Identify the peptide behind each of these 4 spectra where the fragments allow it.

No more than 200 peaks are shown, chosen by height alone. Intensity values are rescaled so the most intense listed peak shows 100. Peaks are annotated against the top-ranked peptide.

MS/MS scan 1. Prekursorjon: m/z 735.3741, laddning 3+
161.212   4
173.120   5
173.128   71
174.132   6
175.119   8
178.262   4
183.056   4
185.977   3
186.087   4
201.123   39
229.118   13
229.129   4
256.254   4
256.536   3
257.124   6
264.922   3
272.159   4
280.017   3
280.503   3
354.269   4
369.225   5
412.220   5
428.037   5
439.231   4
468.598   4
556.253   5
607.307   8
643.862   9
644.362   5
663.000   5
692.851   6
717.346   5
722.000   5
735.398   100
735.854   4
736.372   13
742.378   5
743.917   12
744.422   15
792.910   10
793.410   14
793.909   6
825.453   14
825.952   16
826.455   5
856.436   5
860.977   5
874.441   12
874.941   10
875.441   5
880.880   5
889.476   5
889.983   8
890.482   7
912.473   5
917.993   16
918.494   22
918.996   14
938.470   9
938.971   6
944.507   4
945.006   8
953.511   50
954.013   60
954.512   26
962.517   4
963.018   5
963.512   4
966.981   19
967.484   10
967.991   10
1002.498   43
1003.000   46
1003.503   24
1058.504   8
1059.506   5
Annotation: y(1) = 175.12; y(4) = 556.25; y(7) = 912.47; y(13)(2+) = 692.85; y(14)(2+) = 742.38; y(15)(2+) = 792.91; y(16)(2+) = 874.44; y(18)(2+) = 938.47; y(19)(2+) = 966.98; y(20)(2+) = 1002.50; b(2) = 201.12; b(3) = 272.16; y(6)-18 = 793.41; y(13)-98(2+) = 643.86; y(15)-98(2+) = 743.92; y(16)-98(2+) = 825.45; y(17)-98(2+) = 860.98; y(19)-98(2+) = 917.99; y(20)-98(2+) = 953.51; b(6)-18 = 439.23; a(2) = 173.13; internal AGG = 186.09; internal AGGA = 257.12; a(2)+i = 174.13; y(13)-98(2+)+i = 644.36; y(15)-98(2+)+i = 744.42; y(16)-98(2+)+i = 825.95; y(16)-98(2+)+2i = 826.46; y(16)(2+)+i = 874.94; y(16)(2+)+2i = 875.44; y(19)-98(2+)+i = 918.49; y(19)-98(2+)+2i = 919.00; y(18)(2+)+i = 938.97; y(20)-98(2+)+i = 954.01; y(20)-98(2+)+2i = 954.51; y(19)(2+)+i = 967.48; y(19)(2+)+2i = 967.99; y(20)(2+)+i = 1003.00; y(20)(2+)+2i = 1003.50
Assignment: TVAGGAYTVSTAAAATVRS[Phospho]TIR
Match probability: 60%
Close rivals: TVAGGAYTVSTAAAATVRST[Phospho]IR [20%]; TVAGGAYTVSTAAAAT[Phospho]VRSTIR [10%]; TVAGGAYTVST[Phospho]AAAATVRSTIR [5%]
The site of the modification is ambiguous.

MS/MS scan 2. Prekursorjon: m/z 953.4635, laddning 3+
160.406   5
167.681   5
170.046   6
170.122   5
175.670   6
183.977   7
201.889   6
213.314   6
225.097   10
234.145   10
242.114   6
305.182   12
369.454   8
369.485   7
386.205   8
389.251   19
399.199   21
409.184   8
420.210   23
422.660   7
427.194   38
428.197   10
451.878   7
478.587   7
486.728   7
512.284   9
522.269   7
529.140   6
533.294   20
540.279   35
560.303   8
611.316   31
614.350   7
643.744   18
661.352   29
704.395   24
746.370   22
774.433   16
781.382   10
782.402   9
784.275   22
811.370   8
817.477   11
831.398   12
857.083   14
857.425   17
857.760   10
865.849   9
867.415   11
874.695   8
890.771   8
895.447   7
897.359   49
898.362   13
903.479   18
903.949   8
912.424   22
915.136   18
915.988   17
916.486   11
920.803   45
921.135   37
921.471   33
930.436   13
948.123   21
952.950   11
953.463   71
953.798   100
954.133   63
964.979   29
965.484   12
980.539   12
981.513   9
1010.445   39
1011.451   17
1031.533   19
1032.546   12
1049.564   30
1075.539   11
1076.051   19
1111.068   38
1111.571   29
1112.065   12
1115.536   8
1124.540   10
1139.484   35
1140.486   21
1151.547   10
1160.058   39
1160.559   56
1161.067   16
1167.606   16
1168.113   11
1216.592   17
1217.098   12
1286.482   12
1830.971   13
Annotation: none made
Assignment: no reliable match

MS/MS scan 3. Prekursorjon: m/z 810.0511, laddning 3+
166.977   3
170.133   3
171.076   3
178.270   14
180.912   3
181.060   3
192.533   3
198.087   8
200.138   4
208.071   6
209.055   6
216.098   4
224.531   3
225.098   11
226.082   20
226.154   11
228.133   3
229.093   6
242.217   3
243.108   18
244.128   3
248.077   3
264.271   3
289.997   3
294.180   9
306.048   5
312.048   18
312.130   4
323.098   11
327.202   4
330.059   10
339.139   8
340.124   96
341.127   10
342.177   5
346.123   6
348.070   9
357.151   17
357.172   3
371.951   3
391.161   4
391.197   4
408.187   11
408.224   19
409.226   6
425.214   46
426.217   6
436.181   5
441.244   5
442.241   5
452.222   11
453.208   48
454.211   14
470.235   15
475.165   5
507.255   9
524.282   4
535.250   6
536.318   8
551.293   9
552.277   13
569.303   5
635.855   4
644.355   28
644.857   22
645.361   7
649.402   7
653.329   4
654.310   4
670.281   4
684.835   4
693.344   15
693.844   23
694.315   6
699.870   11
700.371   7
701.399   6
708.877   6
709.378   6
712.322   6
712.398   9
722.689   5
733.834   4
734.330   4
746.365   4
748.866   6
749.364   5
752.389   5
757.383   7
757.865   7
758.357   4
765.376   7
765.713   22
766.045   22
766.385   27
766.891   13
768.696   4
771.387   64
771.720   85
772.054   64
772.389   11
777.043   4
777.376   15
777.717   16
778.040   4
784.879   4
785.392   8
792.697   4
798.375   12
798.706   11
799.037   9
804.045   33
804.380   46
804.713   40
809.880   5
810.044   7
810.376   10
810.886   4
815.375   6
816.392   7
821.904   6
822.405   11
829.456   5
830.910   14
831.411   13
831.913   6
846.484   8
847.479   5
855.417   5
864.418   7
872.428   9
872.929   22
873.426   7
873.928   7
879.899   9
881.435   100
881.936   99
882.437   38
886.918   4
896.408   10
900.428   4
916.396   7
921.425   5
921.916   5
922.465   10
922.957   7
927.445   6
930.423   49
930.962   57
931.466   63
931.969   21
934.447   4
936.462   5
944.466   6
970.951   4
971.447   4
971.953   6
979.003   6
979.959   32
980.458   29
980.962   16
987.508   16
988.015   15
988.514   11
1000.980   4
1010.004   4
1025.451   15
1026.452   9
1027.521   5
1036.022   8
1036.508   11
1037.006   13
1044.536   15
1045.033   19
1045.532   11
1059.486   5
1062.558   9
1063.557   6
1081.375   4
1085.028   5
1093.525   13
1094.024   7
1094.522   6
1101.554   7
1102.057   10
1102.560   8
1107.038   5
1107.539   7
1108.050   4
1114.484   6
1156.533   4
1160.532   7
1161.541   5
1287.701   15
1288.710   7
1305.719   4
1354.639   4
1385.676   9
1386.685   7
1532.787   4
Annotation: y(2) = 294.18; y(3) = 408.22; y(4) = 536.32; y(5) = 649.40; y(6) = 816.39; y(7) = 944.47; y(8) = 1059.49; y(9) = 1160.53; y(11) = 1385.68; y(11)(2+) = 693.34; y(12)(2+) = 757.87; y(13)(2+) = 815.38; y(14)(2+) = 879.90; y(15)(2+) = 930.42; y(16)(2+) = 979.96; y(17)(2+) = 1036.51; y(18)(2+) = 1093.53; b(2) = 243.11; b(3) = 357.15; b(4) = 470.24; b(5) = 569.30; y(3)-17 = 391.20; y(7)-98 = 846.48; y(9)-98 = 1062.56; y(11)-98 = 1287.70; y(11)-98(2+) = 644.36; y(11)-17(2+) = 684.84; y(12)-98(2+) = 708.88; y(12)-18(2+) = 748.87; y(14)-98(2+) = 830.91; y(15)-98(2+) = 881.44; y(15)-18(2+) = 921.43; y(16)-98(2+) = 930.96; y(16)-18(2+) = 970.95; y(17)-98(2+) = 987.51; y(18)-98(2+) = 1044.54; y(19)-98(2+) = 1101.55; b(2)-18 = 225.10; b(2)-17 = 226.08; b(3)-18 = 339.14; b(3)-17 = 340.12; b(4)-18 = 452.22; b(4)-17 = 453.21; b(5)-18 = 551.29; b(5)-17 = 552.28; b(6)-17 = 653.33; b(8)-18 = 896.41; b(9)-18 = 1025.45; b(13)-18(2+) = 733.83; a(4) = 442.24; prec-18(3+) = 804.05; prec(3+) = 810.04; internal NL-28 = 200.14; internal PK = 226.15; internal NL = 228.13; internal NN = 229.09; internal NLV = 327.20; internal NNL = 342.18; internal TED = 346.12; internal NNLV = 441.24; internal TEDE = 475.17; b(3)-17+i = 341.13; y(3)+i = 409.23; b(4)-17+i = 454.21; y(11)-98(2+)+i = 644.86; y(11)-98(2+)+2i = 645.36; y(11)(2+)+i = 693.84; y(12)-98(2+)+i = 709.38; b(13)-18(2+)+i = 734.33; y(12)-18(2+)+i = 749.36; y(12)(2+)+i = 758.36; prec-18(3+)+i = 804.38; prec-18(3+)+2i = 804.71; prec(3+)+i = 810.38; y(14)-98(2+)+i = 831.41; y(14)-98(2+)+2i = 831.91; y(7)-98+i = 847.48; y(15)-98(2+)+i = 881.94; y(15)-98(2+)+2i = 882.44; y(15)-18(2+)+i = 921.92; y(16)-98(2+)+i = 931.47; y(16)-98(2+)+2i = 931.97; y(16)-18(2+)+i = 971.45; y(16)-18(2+)+2i = 971.95; y(16)(2+)+i = 980.46; y(16)(2+)+2i = 980.96; y(17)-98(2+)+i = 988.02; y(17)-98(2+)+2i = 988.51; b(9)-18+i = 1026.45; y(17)(2+)+i = 1037.01; y(18)-98(2+)+i = 1045.03; y(18)-98(2+)+2i = 1045.53; y(9)-98+i = 1063.56; y(18)(2+)+i = 1094.02; y(18)(2+)+2i = 1094.52; y(19)-98(2+)+i = 1102.06; y(19)-98(2+)+2i = 1102.56; y(9)+i = 1161.54; y(11)-98+i = 1288.71; y(11)+i = 1386.69
Assignment: QNNLVTEDEPKTDQS[Phospho]LKNFK
Match probability: 99%
Close rivals: none found
PTMs: phosphorylation on S15 | Backbone bonds with an ion: 16 of 19

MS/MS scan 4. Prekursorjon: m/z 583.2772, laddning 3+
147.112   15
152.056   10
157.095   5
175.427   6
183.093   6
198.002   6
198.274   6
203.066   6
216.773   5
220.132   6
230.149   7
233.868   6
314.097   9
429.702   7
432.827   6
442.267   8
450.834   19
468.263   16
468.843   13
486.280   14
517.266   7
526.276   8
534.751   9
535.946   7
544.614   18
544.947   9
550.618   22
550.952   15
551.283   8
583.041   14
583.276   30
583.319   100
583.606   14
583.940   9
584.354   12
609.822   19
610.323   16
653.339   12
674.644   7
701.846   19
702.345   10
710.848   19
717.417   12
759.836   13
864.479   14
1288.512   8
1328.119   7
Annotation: y(1) = 147.11; y(6) = 717.42; y(7) = 864.48; y(8)(2+) = 468.26; y(13)(2+) = 759.84; b(2) = 230.15; y(4)-18 = 442.27; y(9)-17(2+) = 517.27; y(11)-98(2+) = 609.82; y(12)-98(2+) = 653.34; y(13)-98(2+) = 710.85; prec-98(3+) = 550.62; prec(3+) = 583.28; internal DS = 203.07; prec-98(3+)+i = 550.95; prec-98(3+)+2i = 551.28; prec(3+)+i = 583.61; prec(3+)+2i = 583.94; y(11)-98(2+)+i = 610.32
Assignment: TKDSS[Phospho]VDAFEKELAK
Match probability: 85%
Close rivals: TKDS[Phospho]SVDAFEKELAK [15%]
The site of the modification is ambiguous.
PTMs: phosphorylation on S5 | Backbone bonds with an ion: 5 of 14

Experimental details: The study covers Saccharomyces cerevisiae and Homo sapiens. Data were collected on Orbitrap Fusion Lumos.